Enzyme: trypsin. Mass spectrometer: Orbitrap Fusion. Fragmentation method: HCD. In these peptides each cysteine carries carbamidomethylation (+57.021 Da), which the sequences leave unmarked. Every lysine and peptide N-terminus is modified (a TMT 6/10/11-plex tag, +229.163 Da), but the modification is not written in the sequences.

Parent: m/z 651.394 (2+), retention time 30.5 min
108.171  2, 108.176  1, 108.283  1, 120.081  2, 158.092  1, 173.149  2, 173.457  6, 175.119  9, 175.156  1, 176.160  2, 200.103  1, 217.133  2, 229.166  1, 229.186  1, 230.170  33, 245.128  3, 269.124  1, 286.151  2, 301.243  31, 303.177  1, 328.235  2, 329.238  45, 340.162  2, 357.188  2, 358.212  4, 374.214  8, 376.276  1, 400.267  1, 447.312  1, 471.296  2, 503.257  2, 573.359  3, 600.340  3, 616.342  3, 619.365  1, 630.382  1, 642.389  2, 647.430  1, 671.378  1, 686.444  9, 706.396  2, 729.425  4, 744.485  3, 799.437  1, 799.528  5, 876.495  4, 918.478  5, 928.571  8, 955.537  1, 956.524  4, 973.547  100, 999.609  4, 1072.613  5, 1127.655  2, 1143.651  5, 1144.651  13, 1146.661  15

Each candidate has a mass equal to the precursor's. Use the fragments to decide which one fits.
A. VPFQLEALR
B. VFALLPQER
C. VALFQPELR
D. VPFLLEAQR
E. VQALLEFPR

It is D, VPFLLEAQR. The counts of b and y ions that match are 7 for A, 4 for B, 4 for C, 14 for D and 4 for E.

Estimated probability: 99%
Matched peaks:
Imm-F 120.081
y1-NH3 158.092
y1 175.119
internal AQ 200.103
internal PF-CO 217.133
cleaved tag 230.170
internal PF 245.128
y2-NH3 286.151
a1 301.243
y2 303.177
b1 329.238
y3-NH3 357.188
internal PFL 358.212
y3 374.214
internal PFLL 471.296
y4 503.257
b3 573.359
internal PFLLE 600.340
y5 616.342
parent-H2O 2+ 642.389
internal PFLLEA 671.378
b4 686.444
y6 729.425
b5 799.528
y7 876.495
b6 928.571
y8-H2O 955.537
y8-NH3 956.524
y8 973.547
b7 999.609